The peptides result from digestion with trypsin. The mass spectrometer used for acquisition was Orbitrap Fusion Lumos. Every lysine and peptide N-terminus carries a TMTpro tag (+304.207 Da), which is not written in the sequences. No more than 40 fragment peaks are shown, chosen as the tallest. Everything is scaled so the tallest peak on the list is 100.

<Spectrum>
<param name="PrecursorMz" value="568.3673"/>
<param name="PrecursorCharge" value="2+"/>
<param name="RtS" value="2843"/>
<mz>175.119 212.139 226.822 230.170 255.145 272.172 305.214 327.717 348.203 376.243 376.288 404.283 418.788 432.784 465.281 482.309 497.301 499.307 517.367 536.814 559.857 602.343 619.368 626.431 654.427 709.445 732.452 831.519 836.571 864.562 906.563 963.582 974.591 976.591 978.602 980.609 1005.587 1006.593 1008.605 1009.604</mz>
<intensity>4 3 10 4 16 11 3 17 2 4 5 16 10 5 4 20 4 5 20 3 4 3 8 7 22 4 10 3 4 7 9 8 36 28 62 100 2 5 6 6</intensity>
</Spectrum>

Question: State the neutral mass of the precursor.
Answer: The value is 1134.720 Da, the product of (m/z − 1.00728) and 2.

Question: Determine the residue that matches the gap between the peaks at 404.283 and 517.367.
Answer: The distance between the peaks is 113.084, which fits the residue mass of leucine or isoleucine (L/I), 113.084.

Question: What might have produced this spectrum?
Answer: VLHPLPR, 99%

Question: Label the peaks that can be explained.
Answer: 654.427: b3, 517.367: b2, 482.309: y4, 404.283: b1, 255.145: y2-NH3, 272.172: y2, 732.452: y6, 619.368: y5, 626.431: a3, 864.562: b5, 432.784: b5++, 376.288: a1, 465.281: y4-NH3, 175.119: y1, 559.857: precursor-NH3++, 376.243: b4++, 836.571: a5, 305.214: cleaved tag, 602.343: y5-NH3, 348.203: internal LHP